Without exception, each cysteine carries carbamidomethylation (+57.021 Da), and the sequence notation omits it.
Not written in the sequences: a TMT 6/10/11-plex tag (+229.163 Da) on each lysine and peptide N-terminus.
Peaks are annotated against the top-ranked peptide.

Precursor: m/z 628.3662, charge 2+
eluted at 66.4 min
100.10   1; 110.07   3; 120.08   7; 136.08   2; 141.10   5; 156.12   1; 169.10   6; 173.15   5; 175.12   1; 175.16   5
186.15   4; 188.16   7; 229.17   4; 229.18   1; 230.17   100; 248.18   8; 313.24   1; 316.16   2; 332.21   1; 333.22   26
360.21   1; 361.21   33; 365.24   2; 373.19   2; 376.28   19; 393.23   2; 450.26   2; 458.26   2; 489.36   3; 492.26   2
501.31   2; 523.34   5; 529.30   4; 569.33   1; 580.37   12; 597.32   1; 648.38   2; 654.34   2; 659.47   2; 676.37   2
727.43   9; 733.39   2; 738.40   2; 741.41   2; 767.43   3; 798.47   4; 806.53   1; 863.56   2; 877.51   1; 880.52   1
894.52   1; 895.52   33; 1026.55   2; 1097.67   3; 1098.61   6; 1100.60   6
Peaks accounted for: y1 +K at 376.28 | y2 +F at 523.34 | y3 +G at 580.37 | y4 +F at 727.43 | y5 +A at 798.47 | y6 +P at 895.52 | b1 +M at 361.21 | b2 +P at 458.26 | b3 +A at 529.30 | b4 +F at 676.37 | b5 +G at 733.39 | a1 at 333.22 | a3 at 501.31 | a4 at 648.38 | int PA-CO at 141.10 | int PA at 169.10 | int PAF at 316.16 | int PAFG at 373.19 | immonium F at 120.08 | tag ion at 230.17
Peptide call: MPAFGFK (firm)
Bonds covered: 6 of 6; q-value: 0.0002; Protein: AHNAK nucleoprotein (AHNAK, A0A669F3B5)

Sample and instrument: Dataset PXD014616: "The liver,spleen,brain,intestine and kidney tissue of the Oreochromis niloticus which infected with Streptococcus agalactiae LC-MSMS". The sample comes from Oreochromis niloticus niloticus. Recorded for this sample: fraction: 10. Peptides were produced with trypsin as the protease. Instrument and fragmentation method: Q Exactive, HCD.